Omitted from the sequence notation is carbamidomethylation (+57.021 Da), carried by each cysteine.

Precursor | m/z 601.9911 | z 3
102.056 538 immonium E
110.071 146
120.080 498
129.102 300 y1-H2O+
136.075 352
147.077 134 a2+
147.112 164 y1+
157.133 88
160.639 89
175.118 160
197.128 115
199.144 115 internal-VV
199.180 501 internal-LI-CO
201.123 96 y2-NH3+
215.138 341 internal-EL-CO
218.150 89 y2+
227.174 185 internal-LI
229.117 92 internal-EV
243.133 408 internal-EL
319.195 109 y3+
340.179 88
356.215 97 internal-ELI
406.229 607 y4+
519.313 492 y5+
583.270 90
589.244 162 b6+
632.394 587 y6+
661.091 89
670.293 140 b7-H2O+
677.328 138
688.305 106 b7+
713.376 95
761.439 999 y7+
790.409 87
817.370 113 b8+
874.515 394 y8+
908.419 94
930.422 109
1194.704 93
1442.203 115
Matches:
  SSEGEVVELIEIISTAK (very high)
PTMs: none | Formula: C78H134N18O30 | Mass error: +0.1 ppm | Intensity explained: 73% | Backbone bonds with an ion: 11 of 16 | Source protein: Dynein axonemal heavy chain 7 (DNAH7, Q8WXX0) | Protein positions: 1119-1135 | Species: Homo sapiens

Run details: Origin (species): Homo sapiens. Recorded for this sample: material: ejaculated spermatozoa. Proteolytic enzyme: trypsin. Precursor fragmentation: HCD.